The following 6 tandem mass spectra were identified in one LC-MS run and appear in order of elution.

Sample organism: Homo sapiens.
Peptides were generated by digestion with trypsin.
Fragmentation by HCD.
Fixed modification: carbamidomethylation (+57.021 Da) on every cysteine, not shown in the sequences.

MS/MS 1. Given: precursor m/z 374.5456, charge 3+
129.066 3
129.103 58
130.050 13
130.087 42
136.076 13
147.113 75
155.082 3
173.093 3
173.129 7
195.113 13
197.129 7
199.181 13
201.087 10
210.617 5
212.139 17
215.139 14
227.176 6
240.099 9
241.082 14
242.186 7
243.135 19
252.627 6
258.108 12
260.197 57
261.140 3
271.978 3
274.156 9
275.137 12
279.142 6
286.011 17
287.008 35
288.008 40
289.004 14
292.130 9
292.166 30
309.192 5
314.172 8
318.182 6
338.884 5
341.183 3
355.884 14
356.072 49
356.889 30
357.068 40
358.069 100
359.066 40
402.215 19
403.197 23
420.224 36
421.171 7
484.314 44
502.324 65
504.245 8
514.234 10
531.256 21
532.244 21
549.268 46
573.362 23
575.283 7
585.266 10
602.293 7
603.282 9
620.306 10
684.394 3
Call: KYQEAELLK, confident, 99%
Intensity explained: 59%
Protein: Stathmin-4 (STMN4, Q9H169)
Peak labels:
| m/z | ion |
|---|---|
| 147.113 | y1 |
| 260.197 | y2 |
| 502.324 | y4 |
| 573.362 | y5 |
| 292.166 | b2 |
| 420.224 | b3 |
| 210.617 | b3++ |
| 549.268 | b4 |
| 275.137 | b4++ |
| 620.306 | b5 |
| 129.103 | y1-H2O |
| 130.087 | y1-NH3 |
| 242.186 | y2-H2O |
| 484.314 | y4-H2O |
| 684.394 | y6-H2O |
| 274.156 | b2-H2O |
| 402.215 | b3-H2O |
| 403.197 | b3-NH3 |
| 531.256 | b4-H2O |
| 532.244 | b4-NH3 |
| 602.293 | b5-H2O |
| 603.282 | b5-NH3 |
| 173.093 | internal EA-CO |
| 199.181 | internal LL-CO |
| 201.087 | internal EA |
| 215.139 | internal EL-CO |
| 227.176 | internal LL |
| 240.099 | internal QE-H2O |
| 243.135 | internal EL |
| 258.108 | internal QE |
| 292.130 | internal YQ |
| 314.172 | internal AEL |
| 421.171 | internal YQE |
| 136.076 | imm(Y) |

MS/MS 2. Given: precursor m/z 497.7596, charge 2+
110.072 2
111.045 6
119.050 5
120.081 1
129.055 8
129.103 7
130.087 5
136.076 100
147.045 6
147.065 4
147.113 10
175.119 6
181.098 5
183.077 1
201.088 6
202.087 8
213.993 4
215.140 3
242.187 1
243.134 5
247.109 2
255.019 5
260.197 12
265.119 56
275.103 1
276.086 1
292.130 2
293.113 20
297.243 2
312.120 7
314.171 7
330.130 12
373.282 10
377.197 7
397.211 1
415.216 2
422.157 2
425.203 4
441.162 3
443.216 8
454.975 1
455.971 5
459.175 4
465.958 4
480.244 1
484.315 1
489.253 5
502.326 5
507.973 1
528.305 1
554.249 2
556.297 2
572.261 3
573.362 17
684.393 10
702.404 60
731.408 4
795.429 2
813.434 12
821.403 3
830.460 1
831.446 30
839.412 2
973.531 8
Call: YQ[+0.9840]EAELLK, confident, 99%
Intensity explained: 76%
Protein: Stathmin-4 (STMN4, Q9H169)
Peak labels:
| m/z | ion |
|---|---|
| 147.113 | y1 |
| 260.197 | y2 |
| 373.282 | y3 |
| 502.326 | y4 |
| 573.362 | y5 |
| 702.404 | y6 |
| 831.446 | y7 |
| 293.113 | b2 |
| 422.157 | b3 |
| 129.103 | y1-H2O |
| 130.087 | y1-NH3 |
| 242.187 | y2-H2O |
| 484.315 | y4-H2O |
| 684.393 | y6-H2O |
| 813.434 | y7-H2O |
| 275.103 | b2-H2O |
| 276.086 | b2-NH3 |
| 265.119 | a2 |
| 183.077 | internal EA-H2O |
| 201.088 | internal EA |
| 215.140 | internal EL-CO |
| 243.134 | internal EL |
| 312.120 | internal Q[+0.9840]EA-H2O |
| 314.171 | internal AEL |
| 330.130 | internal Q[+0.9840]EA |
| 443.216 | internal EAEL |
| 459.175 | internal Q[+0.9840]EAE |
| 136.076 | imm(Y) |

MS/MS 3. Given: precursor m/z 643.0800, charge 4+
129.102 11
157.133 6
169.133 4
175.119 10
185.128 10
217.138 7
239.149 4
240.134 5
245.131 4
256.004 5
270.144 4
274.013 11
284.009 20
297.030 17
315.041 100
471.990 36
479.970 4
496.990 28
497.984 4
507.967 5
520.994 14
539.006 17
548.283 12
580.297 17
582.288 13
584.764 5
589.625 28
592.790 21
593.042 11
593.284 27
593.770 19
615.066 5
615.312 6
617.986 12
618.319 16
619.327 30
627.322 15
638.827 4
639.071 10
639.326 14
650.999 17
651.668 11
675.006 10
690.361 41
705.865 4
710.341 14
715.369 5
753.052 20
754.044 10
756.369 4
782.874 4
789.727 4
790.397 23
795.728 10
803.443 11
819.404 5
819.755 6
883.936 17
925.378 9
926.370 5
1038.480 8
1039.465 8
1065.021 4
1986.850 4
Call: LAQKMESNKENREAHLAAMLER, confident, 99%
Intensity explained: 33%
Protein: Stathmin-4 (STMN4, Q9H169)
Peak labels:
| m/z | ion |
|---|---|
| 175.119 | y1 |
| 548.283 | y4 |
| 619.327 | y5 |
| 690.361 | y6 |
| 803.443 | y7 |
| 705.865 | y12++ |
| 1065.021 | y18++ |
| 710.341 | y18+++ |
| 753.052 | y19+++ |
| 795.728 | y20+++ |
| 819.404 | y21+++ |
| 185.128 | b2 |
| 580.297 | b10++ |
| 715.369 | b12++ |
| 883.936 | b15++ |
| 589.625 | b15+++ |
| 627.322 | b16+++ |
| 650.999 | b17+++ |
| 157.133 | a2 |
| 638.827 | precursor-NH3++++ |

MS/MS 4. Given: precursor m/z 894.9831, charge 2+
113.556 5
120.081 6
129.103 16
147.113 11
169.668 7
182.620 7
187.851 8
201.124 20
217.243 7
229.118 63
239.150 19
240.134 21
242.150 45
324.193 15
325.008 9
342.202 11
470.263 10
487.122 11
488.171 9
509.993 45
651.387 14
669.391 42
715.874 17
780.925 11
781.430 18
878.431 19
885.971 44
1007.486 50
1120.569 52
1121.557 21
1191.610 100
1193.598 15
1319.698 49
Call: EVIQKAIEENNNFIK, confident, 99%
Intensity explained: 77%
Protein: Stathmin-4 (STMN4, Q9H169)
Peak labels:
| m/z | ion |
|---|---|
| 147.113 | y1 |
| 878.431 | y7 |
| 1007.486 | y8 |
| 1120.569 | y9 |
| 1191.610 | y10 |
| 1319.698 | y11 |
| 780.925 | y13++ |
| 229.118 | b2 |
| 342.202 | b3 |
| 470.263 | b4 |
| 669.391 | b6 |
| 129.103 | y1-H2O |
| 715.874 | y12-NH3++ |
| 324.193 | b3-H2O |
| 651.387 | b6-H2O |
| 201.124 | a2 |
| 885.971 | precursor-H2O++ |
| 242.150 | internal IQ |
| 120.081 | imm(F) |
| 781.430 | y13++ isotope |

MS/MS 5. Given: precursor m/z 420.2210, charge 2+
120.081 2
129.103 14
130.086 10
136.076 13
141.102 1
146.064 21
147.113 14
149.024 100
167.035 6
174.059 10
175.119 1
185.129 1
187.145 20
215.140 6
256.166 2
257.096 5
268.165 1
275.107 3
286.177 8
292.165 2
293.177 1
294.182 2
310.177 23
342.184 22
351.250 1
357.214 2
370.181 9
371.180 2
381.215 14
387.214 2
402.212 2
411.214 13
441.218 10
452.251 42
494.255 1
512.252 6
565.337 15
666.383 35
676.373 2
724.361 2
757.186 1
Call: [+42.0106]-MTLAAYK, confident, 99%
Intensity explained: 67%
Protein: Stathmin-4 (STMN4, Q9H169)
Peak labels:
| m/z | ion |
|---|---|
| 147.113 | y1 |
| 310.177 | y2 |
| 381.215 | y3 |
| 452.251 | y4 |
| 565.337 | y5 |
| 666.383 | y6 |
| 174.059 | b1 |
| 275.107 | b2 |
| 129.103 | y1-H2O |
| 130.086 | y1-NH3 |
| 292.165 | y2-H2O |
| 257.096 | b2-H2O |
| 370.181 | b3-H2O |
| 441.218 | b4-H2O |
| 512.252 | b5-H2O |
| 146.064 | a1 |
| 411.214 | precursor-H2O++ |
| 185.129 | internal LA |
| 187.145 | internal TL-CO |
| 215.140 | internal TL |
| 256.166 | internal LAA |
| 268.165 | internal TLA-H2O |
| 286.177 | internal TLA |
| 357.214 | internal TLAA |
| 136.076 | imm(Y) |

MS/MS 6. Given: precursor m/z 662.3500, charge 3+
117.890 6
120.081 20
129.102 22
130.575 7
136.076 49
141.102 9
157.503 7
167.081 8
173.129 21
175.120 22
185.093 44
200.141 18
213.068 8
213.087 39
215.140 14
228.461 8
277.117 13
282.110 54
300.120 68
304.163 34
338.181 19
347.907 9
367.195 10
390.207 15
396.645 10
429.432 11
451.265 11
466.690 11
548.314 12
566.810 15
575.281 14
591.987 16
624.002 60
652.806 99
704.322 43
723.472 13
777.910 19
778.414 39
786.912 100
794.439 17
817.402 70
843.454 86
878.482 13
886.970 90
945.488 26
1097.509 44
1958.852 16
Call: DPSLEEIQKKLEAAEER, fairly confident, 90%
Intensity explained: 60%
Protein: Stathmin-4 (STMN4, Q9H169)
Peak labels:
| m/z | ion |
|---|---|
| 175.120 | y1 |
| 304.163 | y2 |
| 575.281 | y5 |
| 704.322 | y6 |
| 817.402 | y7 |
| 945.488 | y8 |
| 786.912 | y13++ |
| 843.454 | y14++ |
| 886.970 | y15++ |
| 624.002 | y16+++ |
| 213.087 | b2 |
| 300.120 | b3 |
| 777.910 | y13-H2O++ |
| 778.414 | y13-NH3++ |
| 282.110 | b3-H2O |
| 185.093 | a2 |